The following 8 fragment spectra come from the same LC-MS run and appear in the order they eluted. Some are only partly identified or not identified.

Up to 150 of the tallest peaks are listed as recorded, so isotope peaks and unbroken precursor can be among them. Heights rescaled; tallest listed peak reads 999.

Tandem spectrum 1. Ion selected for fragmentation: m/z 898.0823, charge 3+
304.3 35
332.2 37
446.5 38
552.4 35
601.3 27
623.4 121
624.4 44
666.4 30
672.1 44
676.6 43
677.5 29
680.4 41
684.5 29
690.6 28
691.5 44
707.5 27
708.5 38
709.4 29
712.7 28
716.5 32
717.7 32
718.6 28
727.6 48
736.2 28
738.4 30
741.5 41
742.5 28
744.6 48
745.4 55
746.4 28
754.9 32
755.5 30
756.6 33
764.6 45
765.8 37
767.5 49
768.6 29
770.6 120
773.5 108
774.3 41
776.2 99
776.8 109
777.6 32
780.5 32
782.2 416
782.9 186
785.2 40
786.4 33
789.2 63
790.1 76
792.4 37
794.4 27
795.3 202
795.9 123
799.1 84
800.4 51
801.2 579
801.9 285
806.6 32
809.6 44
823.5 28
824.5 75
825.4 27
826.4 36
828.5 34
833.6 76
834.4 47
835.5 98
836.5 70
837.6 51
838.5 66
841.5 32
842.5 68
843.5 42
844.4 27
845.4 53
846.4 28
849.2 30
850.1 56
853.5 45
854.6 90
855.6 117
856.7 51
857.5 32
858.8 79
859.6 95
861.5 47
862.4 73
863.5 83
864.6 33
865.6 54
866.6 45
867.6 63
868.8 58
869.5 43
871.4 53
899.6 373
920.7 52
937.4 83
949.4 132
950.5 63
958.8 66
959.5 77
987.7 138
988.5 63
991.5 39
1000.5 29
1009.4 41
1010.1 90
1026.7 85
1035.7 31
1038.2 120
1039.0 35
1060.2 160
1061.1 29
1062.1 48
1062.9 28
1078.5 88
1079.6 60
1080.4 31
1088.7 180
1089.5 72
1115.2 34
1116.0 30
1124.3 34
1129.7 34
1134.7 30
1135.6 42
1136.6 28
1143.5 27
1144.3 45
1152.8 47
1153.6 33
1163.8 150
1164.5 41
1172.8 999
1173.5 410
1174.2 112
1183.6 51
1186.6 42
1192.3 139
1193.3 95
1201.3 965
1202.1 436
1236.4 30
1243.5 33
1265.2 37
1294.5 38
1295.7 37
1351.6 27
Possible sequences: {"[+57.0215]-QYPQTTTVVEGHTDSVGPDAYNQK": "55%", "QYPQTTTVVEGH[+57.0215]TDSVGPDAYNQK": "5%", "another sequence or form": "40%"}
Matched peaks, taking the likeliest candidate:
* 552.4 = y4
* 623.4 = y5
* 624.4 = y5 isotope
* 738.4 = y6
* 776.2 = b6 or y22-H2O+++
* 782.2 = y22+++
* 799.1 = b14-H2O++
* 835.5 = y7
* 991.5 = y9
* 1026.7 = b19-H2O++
* 1060.2 = y20++
* 1078.5 = y10
* 1079.6 = y10 isotope
* 1163.8 = y22-H2O++
* 1172.8 = y22++

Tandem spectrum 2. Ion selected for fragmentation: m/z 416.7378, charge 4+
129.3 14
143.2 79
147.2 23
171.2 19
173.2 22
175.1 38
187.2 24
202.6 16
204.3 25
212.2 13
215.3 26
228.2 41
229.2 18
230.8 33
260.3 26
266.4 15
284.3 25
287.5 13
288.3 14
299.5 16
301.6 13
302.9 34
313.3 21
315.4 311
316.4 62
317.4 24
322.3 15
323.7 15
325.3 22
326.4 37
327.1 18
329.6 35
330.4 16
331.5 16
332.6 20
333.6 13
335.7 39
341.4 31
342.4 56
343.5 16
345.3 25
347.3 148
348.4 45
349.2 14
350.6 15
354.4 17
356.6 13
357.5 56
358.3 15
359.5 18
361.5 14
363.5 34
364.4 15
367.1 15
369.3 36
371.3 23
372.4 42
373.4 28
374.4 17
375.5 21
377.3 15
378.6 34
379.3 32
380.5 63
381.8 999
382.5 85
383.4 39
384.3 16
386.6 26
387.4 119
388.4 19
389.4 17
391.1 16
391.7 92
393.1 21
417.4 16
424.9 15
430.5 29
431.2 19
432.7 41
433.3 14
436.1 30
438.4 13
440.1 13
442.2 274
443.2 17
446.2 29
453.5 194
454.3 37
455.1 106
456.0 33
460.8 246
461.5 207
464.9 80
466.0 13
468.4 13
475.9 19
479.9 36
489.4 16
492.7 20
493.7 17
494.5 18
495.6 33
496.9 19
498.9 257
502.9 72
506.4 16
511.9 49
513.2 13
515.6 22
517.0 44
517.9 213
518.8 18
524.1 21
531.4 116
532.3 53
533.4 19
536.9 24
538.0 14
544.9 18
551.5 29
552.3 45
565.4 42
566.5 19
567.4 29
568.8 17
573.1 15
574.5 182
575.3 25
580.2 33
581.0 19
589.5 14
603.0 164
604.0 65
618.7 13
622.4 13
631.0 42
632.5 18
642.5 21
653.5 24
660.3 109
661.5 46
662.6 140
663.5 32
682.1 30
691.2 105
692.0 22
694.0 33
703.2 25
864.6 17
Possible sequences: {"[+57.0215]-LGIPSKHDVEALSIK": "55%", "LGIPSK[+57.0215]HDVEALSIK": "10%", "LGIPSKH[+57.0215]DVEALSIK": "10%", "LGIPSKHD[+57.0215]VEALSIK": "5%", "another sequence or form": "20%"}
From protein: Poly granule-associated protein (PP_5008, Q88D20)
Matched peaks, taking the likeliest candidate:
* 147.2 = y1
* 228.2 = b2
* 260.3 = y2
* 347.3 = y3
* 442.2 = y12+++ or y4-H2O
* 453.5 = b8++
* 498.9 = y14+++
* 531.4 = y5
* 532.3 = y5 isotope
* 603.0 = b11++
* 660.3 = y6
* 661.5 = y6 isotope
* 662.6 = y12++

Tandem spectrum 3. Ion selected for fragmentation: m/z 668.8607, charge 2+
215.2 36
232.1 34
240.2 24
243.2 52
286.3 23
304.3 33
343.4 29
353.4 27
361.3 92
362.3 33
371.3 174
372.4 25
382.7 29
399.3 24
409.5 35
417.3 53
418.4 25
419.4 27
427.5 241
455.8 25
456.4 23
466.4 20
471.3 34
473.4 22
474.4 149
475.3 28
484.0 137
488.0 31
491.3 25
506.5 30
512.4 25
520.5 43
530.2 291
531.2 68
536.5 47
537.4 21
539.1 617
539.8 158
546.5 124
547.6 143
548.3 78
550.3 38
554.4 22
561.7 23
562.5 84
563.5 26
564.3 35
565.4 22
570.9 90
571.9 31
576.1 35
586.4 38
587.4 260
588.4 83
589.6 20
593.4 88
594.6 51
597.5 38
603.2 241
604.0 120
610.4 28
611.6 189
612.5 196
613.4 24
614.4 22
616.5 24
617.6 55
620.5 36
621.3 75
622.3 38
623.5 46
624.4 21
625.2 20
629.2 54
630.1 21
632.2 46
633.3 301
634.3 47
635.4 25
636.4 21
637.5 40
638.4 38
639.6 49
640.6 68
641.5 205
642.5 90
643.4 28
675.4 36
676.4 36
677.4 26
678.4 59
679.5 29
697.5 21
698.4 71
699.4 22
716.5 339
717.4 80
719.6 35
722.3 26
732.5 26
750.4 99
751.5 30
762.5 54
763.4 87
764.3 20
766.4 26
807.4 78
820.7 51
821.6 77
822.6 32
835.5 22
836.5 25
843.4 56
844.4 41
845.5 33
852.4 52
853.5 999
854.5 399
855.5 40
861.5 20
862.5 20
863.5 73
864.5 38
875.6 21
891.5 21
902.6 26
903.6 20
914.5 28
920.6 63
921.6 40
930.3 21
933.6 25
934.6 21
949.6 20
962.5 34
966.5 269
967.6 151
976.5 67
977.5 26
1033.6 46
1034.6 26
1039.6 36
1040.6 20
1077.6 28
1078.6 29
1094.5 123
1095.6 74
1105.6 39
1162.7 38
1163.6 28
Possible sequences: {"LEQLHELLE[+57.0215]R": "60%", "LEQLHE[+57.0215]LLER": "5%", "another sequence or form": "35%"}
Matched peaks, taking the likeliest candidate:
* 215.2 = a2
* 243.2 = b2
* 361.3 = y2
* 362.3 = y2 isotope
* 371.3 = b3
* 372.4 = b3 isotope
* 427.5 = y6++
* 474.4 = y3
* 475.3 = y3 isotope
* 484.0 = y7++
* 539.1 = y8-H2O++
* 587.4 = y4
* 588.4 = y4 isotope
* 593.4 = a5
* 612.5 = y9++
* 621.3 = b5
* 622.3 = b5 isotope
* 716.5 = y5
* 717.4 = y5 isotope
* 750.4 = b6
* 751.5 = b6 isotope
* 853.5 = y6
* 854.5 = y6 isotope
* 863.5 = b7
* 864.5 = b7 isotope
* 966.5 = y7
* 967.6 = y7 isotope
* 976.5 = b8
* 977.5 = b8 isotope
* 1094.5 = y8
* 1095.6 = y8 isotope
* 1162.7 = b9
* 1163.6 = b9 isotope

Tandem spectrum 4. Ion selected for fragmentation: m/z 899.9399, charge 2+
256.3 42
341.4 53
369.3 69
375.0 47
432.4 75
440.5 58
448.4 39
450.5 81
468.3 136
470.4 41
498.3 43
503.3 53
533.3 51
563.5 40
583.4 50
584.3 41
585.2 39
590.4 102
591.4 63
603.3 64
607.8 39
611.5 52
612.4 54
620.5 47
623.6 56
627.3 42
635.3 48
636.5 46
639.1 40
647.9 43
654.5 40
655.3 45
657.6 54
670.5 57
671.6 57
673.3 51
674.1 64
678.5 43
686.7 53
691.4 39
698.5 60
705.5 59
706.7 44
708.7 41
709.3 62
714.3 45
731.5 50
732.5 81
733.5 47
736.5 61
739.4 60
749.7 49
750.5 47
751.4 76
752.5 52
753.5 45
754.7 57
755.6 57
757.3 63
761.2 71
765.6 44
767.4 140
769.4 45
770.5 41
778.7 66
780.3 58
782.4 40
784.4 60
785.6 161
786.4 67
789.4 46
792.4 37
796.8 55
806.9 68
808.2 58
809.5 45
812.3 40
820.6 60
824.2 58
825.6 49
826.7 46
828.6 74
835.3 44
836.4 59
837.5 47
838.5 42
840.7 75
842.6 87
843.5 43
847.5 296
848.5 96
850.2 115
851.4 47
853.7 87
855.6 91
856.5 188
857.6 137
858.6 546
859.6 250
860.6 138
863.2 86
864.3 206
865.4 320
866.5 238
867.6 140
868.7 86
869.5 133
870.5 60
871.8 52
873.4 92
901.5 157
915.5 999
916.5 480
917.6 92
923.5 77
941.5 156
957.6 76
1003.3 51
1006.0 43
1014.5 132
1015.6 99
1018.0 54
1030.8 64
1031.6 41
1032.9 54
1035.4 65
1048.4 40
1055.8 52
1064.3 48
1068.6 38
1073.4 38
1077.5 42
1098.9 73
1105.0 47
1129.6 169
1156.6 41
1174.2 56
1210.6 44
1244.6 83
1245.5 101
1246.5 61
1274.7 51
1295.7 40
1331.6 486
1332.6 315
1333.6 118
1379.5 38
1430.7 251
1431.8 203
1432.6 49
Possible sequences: {"SPAIVSDDVPLDSAAE[+57.0215]R": "55%", "SPAIVSDDVPLD[+57.0215]SAAER": "10%", "another sequence or form": "35%"}
Matched peaks, taking the likeliest candidate:
* 256.3 = b3
* 369.3 = b4
* 468.3 = b5
* 503.3 = y4
* 590.4 = y5
* 767.4 = b8-H2O
* 847.5 = y16-H2O++
* 856.5 = y16++ or a9
* 915.5 = y8
* 916.5 = y8 isotope
* 1014.5 = y9
* 1015.6 = y9 isotope
* 1129.6 = y10
* 1244.6 = y11
* 1331.6 = y12
* 1332.6 = y12 isotope
* 1430.7 = y13
* 1431.8 = y13 isotope

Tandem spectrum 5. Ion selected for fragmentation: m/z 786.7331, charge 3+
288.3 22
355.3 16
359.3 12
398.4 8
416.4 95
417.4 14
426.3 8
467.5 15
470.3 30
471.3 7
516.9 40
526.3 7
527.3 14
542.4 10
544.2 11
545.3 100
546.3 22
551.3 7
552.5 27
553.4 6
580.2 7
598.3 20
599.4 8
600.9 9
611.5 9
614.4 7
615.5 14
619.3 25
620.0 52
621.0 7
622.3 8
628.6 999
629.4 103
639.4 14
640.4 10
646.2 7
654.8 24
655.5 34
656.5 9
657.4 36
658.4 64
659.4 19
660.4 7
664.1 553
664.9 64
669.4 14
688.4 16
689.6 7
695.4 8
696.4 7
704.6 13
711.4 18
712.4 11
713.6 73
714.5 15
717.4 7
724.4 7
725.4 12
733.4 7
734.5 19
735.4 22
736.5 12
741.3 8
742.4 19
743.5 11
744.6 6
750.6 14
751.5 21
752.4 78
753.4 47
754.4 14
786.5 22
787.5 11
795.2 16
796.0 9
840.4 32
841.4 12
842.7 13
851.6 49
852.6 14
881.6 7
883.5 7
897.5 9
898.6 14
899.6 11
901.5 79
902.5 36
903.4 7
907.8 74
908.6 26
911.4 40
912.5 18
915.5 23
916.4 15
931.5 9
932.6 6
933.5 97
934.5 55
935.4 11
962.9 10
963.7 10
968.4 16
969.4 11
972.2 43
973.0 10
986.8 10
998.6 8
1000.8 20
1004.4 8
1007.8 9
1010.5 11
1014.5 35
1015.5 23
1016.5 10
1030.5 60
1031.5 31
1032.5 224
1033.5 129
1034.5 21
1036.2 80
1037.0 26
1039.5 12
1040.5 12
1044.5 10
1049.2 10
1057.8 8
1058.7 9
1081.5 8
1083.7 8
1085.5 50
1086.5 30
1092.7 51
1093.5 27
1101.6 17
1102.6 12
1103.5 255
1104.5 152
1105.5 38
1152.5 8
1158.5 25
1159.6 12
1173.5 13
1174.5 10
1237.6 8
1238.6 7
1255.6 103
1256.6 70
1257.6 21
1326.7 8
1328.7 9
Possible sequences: {"N[+0.9840]GATAQLLYVAPGAEDQLEGALR": "95%"}
Chemical formula: C102H164N28O36 | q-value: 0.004 | From protein: 3-oxoacyl-(Acyl-carrier-protein) reductase (PP_0581, Q88QB3)
Matched peaks:
* 288.3 = y2
* 416.4 = y4
* 417.4 = y4 isotope
* 545.3 = y5
* 546.3 = y5 isotope
* 628.6 = y12++
* 657.4 = b7
* 658.4 = y6
* 659.4 = y6 isotope
* 664.1 = y13++
* 713.6 = y14++
* 752.4 = b8-H2O
* 851.6 = y16++
* 901.5 = y8
* 902.5 = y8 isotope
* 915.5 = b9-H2O
* 916.4 = b9-H2O isotope
* 933.5 = b9
* 934.5 = b9 isotope
* 1014.5 = b10-H2O
* 1030.5 = y9
* 1031.5 = y9 isotope
* 1032.5 = b10
* 1033.5 = b10 isotope
* 1036.2 = b21++
* 1092.7 = b22++
* 1103.5 = b11
* 1104.5 = b11 isotope
* 1158.5 = y11
* 1159.6 = y11 isotope
* 1255.6 = y12
* 1256.6 = y12 isotope

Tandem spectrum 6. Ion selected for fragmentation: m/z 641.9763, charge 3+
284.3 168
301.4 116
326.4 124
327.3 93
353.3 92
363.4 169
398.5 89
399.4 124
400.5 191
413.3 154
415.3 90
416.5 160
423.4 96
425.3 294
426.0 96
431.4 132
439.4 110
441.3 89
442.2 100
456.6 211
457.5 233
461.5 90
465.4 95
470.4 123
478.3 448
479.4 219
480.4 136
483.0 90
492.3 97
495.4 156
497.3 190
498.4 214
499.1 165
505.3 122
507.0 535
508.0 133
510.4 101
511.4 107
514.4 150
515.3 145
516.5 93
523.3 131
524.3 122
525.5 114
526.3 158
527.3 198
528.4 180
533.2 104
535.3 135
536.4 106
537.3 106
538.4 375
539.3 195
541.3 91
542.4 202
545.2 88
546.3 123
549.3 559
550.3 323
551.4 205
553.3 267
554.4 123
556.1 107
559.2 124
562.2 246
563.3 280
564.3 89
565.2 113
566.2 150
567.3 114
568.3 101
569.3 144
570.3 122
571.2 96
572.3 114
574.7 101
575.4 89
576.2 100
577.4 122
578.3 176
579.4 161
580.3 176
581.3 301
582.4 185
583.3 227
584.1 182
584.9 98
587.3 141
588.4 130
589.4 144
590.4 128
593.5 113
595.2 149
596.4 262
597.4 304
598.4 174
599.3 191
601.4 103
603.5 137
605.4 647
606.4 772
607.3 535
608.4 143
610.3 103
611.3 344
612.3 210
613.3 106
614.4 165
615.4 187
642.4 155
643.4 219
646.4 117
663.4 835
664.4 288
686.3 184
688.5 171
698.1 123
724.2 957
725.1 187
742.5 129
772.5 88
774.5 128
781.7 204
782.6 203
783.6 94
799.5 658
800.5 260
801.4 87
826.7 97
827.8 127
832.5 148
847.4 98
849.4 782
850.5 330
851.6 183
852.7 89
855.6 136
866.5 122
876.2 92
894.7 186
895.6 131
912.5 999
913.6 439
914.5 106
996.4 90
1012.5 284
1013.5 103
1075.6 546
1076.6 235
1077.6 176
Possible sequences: {"[+57.0215]-TPPAFDILYWNADSTR": "45%", "TPPAFD[+57.0215]ILYWNADSTR": "25%", "another sequence or form": "30%"}
Matched peaks, taking the likeliest candidate:
* 353.3 = b3
* 478.3 = y4
* 507.0 = y8++
* 538.4 = b9++
* 549.3 = y5
* 553.3 = b5-H2O
* 554.4 = b5-H2O isotope
* 563.3 = y9++
* 663.4 = y6
* 664.4 = y6 isotope
* 686.3 = b6
* 688.5 = b11++
* 724.2 = b12++
* 799.5 = b7
* 800.5 = b7 isotope
* 849.4 = y7
* 850.5 = y7 isotope
* 912.5 = b8
* 913.6 = b8 isotope
* 1012.5 = y8
* 1013.5 = y8 isotope
* 1075.6 = b9
* 1076.6 = b9 isotope

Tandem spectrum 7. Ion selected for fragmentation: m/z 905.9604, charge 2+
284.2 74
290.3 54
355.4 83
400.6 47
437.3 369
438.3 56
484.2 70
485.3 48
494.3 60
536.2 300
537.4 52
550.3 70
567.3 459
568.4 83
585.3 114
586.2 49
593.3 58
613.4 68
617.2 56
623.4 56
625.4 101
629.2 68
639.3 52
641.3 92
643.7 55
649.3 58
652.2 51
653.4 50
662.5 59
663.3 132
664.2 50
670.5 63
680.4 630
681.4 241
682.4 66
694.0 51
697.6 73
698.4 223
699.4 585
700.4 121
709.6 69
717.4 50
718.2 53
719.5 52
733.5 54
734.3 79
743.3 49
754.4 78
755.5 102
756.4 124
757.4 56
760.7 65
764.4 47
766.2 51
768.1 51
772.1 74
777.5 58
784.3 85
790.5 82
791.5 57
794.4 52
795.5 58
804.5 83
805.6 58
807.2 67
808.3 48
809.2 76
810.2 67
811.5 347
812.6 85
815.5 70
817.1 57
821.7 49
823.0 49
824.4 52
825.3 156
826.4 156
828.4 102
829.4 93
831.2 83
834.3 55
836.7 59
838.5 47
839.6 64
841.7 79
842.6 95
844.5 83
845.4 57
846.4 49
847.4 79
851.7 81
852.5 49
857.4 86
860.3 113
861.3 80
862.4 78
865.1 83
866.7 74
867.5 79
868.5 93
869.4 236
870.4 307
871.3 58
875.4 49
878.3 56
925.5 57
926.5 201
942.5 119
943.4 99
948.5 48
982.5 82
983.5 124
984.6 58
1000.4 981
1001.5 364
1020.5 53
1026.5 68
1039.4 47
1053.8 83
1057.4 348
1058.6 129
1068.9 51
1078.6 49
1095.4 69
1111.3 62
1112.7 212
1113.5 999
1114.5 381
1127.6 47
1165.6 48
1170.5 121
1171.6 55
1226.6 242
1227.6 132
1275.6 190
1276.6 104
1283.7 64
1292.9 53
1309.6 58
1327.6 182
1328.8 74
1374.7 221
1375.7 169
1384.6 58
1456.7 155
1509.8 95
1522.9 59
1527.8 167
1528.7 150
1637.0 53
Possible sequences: {"[+57.0215]-LLAETLLDGEYVFDR": "75%", "another sequence or form": "25%"}
Matched peaks:
* 284.2 = b2
* 355.4 = b3
* 437.3 = y3
* 438.3 = y3 isotope
* 484.2 = b4
* 536.2 = y4
* 537.4 = y4 isotope
* 567.3 = b5-H2O
* 568.4 = b5-H2O isotope
* 585.3 = b5
* 586.2 = b5 isotope
* 680.4 = b6-H2O
* 698.4 = b6
* 699.4 = y5
* 700.4 = y5 isotope
* 755.5 = y13-H2O++
* 811.5 = b7
* 812.6 = b7 isotope
* 828.4 = y6
* 867.5 = y7-H2O
* 926.5 = b8
* 982.5 = y8-H2O
* 983.5 = b9
* 984.6 = b9 isotope
* 1000.4 = y8
* 1001.5 = y8 isotope
* 1112.7 = b10
* 1113.5 = y9
* 1114.5 = y9 isotope
* 1226.6 = y10
* 1227.6 = y10 isotope
* 1275.6 = b11
* 1276.6 = b11 isotope
* 1309.6 = y11-H2O
* 1327.6 = y11
* 1328.8 = y11 isotope
* 1374.7 = b12
* 1375.7 = b12 isotope
* 1456.7 = y12
* 1509.8 = y13-H2O
* 1527.8 = y13
* 1528.7 = y13 isotope
* 1637.0 = b14

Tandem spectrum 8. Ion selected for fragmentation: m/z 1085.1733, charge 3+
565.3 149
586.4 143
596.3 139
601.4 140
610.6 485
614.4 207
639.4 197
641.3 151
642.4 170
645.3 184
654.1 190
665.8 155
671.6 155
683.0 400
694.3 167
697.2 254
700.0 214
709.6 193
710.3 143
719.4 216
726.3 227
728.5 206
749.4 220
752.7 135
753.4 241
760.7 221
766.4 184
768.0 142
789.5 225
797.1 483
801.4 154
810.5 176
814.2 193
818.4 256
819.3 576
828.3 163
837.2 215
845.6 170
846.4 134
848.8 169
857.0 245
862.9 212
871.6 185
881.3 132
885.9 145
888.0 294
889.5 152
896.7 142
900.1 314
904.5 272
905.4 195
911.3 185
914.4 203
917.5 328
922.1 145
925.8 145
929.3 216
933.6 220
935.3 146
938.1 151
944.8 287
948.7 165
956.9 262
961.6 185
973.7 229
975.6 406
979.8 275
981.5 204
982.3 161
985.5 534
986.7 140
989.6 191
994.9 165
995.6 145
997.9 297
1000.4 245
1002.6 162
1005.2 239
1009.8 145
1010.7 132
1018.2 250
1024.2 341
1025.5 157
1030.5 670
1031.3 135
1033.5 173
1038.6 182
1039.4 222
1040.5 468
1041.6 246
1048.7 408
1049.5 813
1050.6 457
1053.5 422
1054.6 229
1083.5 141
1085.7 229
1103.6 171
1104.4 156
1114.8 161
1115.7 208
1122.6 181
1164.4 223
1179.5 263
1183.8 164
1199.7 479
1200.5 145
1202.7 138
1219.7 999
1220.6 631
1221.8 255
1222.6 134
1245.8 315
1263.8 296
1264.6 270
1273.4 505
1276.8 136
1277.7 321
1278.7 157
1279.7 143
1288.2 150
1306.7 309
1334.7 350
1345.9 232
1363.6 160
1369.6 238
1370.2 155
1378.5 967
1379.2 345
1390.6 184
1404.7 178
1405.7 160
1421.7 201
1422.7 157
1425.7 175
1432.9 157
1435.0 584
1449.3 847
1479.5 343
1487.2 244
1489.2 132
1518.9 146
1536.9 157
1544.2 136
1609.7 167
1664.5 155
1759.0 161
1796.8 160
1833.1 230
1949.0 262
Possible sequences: {"AWQLPLFEE[+57.0215]YQEQLDSPFADM[+15.9949]GNIGGPK": "40%", "AWQLPLFEEYQE[+57.0215]QLDSPFADM[+15.9949]GNIGGPK": "20%", "AWQLPLFE[+57.0215]EYQEQLDSPFADM[+15.9949]GNIGGPK": "5%", "another sequence or form": "35%"}
Matched peaks, taking the likeliest candidate:
* 596.3 = b5
* 610.6 = y12++
* 642.4 = y7
* 709.6 = b6
* 768.0 = y15++
* 789.5 = y8
* 896.7 = y17++
* 904.5 = y9
* 905.4 = y9 isotope
* 975.6 = y10
* 985.5 = b8
* 986.7 = b8 isotope
* 1018.2 = b16++
* 1122.6 = y11
* 1199.7 = y21++
* 1219.7 = y12
* 1220.6 = y12 isotope
* 1273.4 = y22++
* 1306.7 = y13
* 1334.7 = b10
* 1378.5 = y24++
* 1421.7 = y14
* 1422.7 = y14 isotope
* 1435.0 = y25++

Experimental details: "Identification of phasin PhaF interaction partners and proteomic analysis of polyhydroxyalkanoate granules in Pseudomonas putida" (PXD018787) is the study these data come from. Organism(s): Pseudomonas putida KT2440. Experimental condition: strain: KT2440; material: PHA granules; medium: M63 nitrogen-limited minimal medium with 15 mM sodium octanoate; time: 24 hours; extract: sucrose gradient granule isolation. Digestion was done with trypsin. The spectra come from LTQ Orbitrap Velos, and fragmentation was by CID. Fragments were measured at unit resolution, so match them within 0.5 m/z.